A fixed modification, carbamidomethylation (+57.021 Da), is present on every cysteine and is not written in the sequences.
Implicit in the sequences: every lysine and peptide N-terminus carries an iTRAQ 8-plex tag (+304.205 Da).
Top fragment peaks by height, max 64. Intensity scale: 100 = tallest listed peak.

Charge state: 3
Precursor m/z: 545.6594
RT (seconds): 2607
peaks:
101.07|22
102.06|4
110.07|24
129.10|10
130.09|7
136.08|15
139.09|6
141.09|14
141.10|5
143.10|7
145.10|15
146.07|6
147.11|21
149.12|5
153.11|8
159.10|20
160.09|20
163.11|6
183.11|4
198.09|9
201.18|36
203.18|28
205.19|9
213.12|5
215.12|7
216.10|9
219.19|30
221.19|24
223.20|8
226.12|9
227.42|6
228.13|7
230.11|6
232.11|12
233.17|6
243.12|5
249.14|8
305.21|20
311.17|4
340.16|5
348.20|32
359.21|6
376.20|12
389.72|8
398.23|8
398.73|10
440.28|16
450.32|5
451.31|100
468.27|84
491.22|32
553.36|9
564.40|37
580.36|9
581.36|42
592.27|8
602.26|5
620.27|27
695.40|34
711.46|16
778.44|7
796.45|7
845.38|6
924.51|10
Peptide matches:
* YLNTQFIK	secure, 99%
Intensity explained: 45%; Backbone bonds with an ion: 7 of 7; Observed mass: 1633.956 Da
Peak identities:
- 451.31: y1
- 468.27: b1
- 581.36: b2
- 564.40: y2
- 695.40: b3
- 491.22: int. NTQF
- 101.07: imm. Q
- 305.21: tag ion
- 440.28: a1
- 711.46: y3
- 136.08: imm. Y
- 924.51: b5
- 553.36: a2
- 778.44: b4-H2O
- 796.45: b4

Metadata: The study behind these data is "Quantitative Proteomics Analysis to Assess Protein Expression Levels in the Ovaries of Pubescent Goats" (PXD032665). Sample source (organism): Capra hircus. Sample details: strain: Anhui white goat; material: ovary; itraq mix: prepubertal and pubertal ovaries. The sample was digested using trypsin. The data come from Q Exactive HF.